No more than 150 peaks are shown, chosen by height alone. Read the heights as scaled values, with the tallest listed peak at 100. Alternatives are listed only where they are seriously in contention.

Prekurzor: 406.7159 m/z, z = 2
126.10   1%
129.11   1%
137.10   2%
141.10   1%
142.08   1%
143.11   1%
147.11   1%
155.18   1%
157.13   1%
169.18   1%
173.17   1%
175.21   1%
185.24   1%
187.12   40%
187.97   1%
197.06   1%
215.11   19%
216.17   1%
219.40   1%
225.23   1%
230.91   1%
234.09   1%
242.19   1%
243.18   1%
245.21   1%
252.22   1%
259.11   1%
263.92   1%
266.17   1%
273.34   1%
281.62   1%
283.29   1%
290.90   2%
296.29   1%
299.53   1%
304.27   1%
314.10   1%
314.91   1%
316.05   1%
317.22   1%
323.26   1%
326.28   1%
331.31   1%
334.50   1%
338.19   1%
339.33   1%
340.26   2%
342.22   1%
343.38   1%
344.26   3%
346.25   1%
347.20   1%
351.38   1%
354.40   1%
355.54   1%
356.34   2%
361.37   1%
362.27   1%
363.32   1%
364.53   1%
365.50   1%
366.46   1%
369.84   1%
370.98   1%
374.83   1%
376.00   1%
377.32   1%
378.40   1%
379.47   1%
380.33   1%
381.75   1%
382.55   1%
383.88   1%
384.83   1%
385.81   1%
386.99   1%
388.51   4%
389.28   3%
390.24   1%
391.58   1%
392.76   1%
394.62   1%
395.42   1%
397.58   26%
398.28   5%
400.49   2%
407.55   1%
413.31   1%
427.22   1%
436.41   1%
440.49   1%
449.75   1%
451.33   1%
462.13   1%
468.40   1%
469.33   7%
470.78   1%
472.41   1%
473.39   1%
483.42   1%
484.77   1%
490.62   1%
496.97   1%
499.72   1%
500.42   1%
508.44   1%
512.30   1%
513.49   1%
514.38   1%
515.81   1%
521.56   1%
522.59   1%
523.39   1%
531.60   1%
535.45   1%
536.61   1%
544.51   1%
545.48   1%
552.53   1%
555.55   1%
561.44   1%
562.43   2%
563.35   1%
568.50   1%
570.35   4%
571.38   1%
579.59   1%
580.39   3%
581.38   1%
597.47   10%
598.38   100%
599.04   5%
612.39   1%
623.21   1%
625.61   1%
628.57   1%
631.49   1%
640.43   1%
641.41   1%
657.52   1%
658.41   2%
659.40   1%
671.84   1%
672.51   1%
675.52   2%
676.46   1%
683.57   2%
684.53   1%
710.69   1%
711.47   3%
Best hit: TLEEGQK[Label:13C(6)15N(2)]
Probability correct: 99%
Also possible: none
Elemental formula: C27[13C]6H57N7[15N]2O14; Matched intensity: 67%; Precursor neutral mass: 811.417 Da
Assignments:
187.12 → a2+
215.11 → b2+
340.26 → y3+
344.26 → b3+
397.58 → precursor-H2O++
469.33 → y4+
580.39 → y5-H2O+
581.38 → y5-H2O+ M+1
598.38 → y5+
658.41 → b6+
711.47 → y6+

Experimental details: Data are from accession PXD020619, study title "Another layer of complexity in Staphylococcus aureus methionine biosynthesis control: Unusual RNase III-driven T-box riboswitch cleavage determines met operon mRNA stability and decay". The material is from Staphylococcus aureus subsp. aureus str. Newman. Proteins were cut into peptides with trypsin. The spectra were recorded with CID fragmentation. Fragment tolerance: 0.5 m/z.